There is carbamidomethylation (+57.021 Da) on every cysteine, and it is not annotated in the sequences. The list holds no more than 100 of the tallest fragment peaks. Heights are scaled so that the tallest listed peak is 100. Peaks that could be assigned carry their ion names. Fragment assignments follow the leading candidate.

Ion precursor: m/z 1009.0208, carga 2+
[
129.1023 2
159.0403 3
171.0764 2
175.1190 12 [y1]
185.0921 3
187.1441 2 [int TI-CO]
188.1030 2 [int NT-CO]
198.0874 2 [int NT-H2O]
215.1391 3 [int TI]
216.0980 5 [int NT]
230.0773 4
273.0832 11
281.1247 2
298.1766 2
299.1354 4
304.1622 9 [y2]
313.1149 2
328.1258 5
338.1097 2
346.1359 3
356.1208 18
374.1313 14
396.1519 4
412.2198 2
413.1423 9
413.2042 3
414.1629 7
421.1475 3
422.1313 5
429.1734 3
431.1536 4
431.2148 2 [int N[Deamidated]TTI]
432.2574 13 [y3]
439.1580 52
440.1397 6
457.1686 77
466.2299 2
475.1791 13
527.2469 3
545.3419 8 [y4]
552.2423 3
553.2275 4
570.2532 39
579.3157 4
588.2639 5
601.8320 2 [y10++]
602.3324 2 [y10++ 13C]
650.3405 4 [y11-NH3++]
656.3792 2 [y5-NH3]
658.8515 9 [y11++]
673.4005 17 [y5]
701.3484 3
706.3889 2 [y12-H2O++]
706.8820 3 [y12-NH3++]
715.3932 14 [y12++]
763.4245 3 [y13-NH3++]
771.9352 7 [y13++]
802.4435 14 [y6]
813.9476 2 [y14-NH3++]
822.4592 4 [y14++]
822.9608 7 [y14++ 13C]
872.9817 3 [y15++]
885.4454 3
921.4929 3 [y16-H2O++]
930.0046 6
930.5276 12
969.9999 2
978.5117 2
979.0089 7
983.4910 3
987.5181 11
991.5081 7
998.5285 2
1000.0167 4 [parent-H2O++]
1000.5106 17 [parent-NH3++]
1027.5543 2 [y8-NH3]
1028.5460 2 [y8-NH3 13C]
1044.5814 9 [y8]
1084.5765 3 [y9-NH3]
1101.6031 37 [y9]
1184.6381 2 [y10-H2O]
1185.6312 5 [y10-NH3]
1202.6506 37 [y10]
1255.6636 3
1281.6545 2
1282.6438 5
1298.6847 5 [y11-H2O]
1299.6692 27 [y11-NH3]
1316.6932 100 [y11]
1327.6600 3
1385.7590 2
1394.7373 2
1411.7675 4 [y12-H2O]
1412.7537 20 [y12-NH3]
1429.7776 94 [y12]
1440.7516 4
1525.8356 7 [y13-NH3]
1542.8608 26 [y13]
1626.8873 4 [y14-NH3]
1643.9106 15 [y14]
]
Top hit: [Acetyl]-DN[Deamidated]TTIINTGNKEQIKER
Reliability: strong, 90%
Modified residues: acetylation on the N-terminus and deamidation on N2 | Formula: C83H141N25O33 | Error: +7.3 ppm | Backbone bonds with an ion: 14 of 16 | Observed mass: 2016.027 Da | Residues the ladder does not order: D1-N2, N10-K11

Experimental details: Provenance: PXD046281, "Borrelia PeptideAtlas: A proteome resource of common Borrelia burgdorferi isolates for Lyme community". The sample was sourced from Borreliella burgdorferi. Sample details: run type: fraction series; strain: B31-5A4; extract: total proteome, high pH reversed-phase fractionation; fraction: fraction 9.